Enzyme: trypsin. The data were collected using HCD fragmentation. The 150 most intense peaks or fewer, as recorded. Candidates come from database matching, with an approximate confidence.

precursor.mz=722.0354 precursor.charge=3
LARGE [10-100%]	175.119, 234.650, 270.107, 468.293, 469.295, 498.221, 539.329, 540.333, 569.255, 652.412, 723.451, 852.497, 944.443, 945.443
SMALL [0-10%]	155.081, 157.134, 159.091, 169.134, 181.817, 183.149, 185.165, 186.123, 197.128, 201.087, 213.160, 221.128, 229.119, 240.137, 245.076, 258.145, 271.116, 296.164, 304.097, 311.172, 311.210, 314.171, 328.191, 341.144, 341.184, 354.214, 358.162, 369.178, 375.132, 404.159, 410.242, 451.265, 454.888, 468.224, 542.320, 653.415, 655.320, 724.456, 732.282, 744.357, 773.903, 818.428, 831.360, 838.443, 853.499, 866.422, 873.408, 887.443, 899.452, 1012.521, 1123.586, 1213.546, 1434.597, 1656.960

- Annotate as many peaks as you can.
  175.12 -> y1 +R, 186.12 -> y3 2+ +PV, 468.29 -> y4 +P, 234.65 -> y4 2+, 539.33 -> y5 +A, 652.41 -> y6 +L, 852.50 -> y8 +EA, 744.36 -> b6, 873.41 -> b7 +E, 944.44 -> b8 +A, 1213.55 -> b11 +PGD, 354.21 -> y3-NH3, 451.27 -> y4-NH3, 155.08 -> int. PG, 169.13 -> int. PV-CO, 197.13 -> int. PV, 201.09 -> int. EA, 229.12 -> int. VE, 245.08 -> int. DE, 270.11 -> int. PGD, 314.17 -> int. EAL, 341.14 -> int. APGD, 358.16 -> int. DEL, 369.18 -> int. PGDV, 498.22 -> int. PGDVE, 569.26 -> int. PGDVEA, 469.30 -> y4 iso1, 540.33 -> y5 iso1, 653.42 -> y6 iso1, 853.50 -> y8 iso1, 945.44 -> b8 iso1

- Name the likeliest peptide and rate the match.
  [Carbamyl]-LVDELMEAPGDVEALAPPVR (0.99)

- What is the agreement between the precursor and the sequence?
  The mass error is -1.8 ppm, as the calculated m/z is 722.0367.

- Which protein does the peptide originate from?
  Adhesion G protein-coupled receptor E5 (ADGRE5, P48960), residues 304 to 323.